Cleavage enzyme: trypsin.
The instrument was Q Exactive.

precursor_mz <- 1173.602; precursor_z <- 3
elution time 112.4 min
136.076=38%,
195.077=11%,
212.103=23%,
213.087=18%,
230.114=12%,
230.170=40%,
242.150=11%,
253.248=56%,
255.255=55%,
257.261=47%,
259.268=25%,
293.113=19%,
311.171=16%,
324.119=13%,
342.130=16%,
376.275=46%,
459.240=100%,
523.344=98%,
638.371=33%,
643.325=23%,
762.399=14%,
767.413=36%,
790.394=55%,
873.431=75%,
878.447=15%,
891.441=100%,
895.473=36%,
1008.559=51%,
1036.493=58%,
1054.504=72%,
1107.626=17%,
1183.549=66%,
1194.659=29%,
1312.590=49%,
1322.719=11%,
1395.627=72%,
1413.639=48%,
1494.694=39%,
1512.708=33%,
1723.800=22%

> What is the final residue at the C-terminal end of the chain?
K, lysine.

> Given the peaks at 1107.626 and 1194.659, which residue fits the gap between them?
A residue mass of 87.032, that of serine (S), matches the observed gap of 87.033.

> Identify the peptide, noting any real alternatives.
- (+229.16)-NDPSFTYEETVQTAISALQSVLQEDFK(+229.16) 99%

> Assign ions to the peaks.
Y immonium (136.08), internal QT-H2O (212.10), internal DP (213.09), internal QT (230.11), intact tag (230.17), internal LQ (242.15), internal YE (293.11), y1 (376.28), b2 (459.24), y2 (523.34), y3 (638.37), b4 (643.33), a5 (762.40), y4 (767.41), b5 (790.39), b6-H2O (873.43), y5-NH3 (878.45), b6 (891.44), y5 (895.47), y6 (1008.56), b7-H2O (1036.49), b7 (1054.50), y7 (1107.63), b8 (1183.55), y8 (1194.66), b9 (1312.59), y9 (1322.72), b10-H2O (1395.63), b10 (1413.64), b11-H2O (1494.69), b11 (1512.71), b13-H2O (1723.80)

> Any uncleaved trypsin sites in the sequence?
None were missed.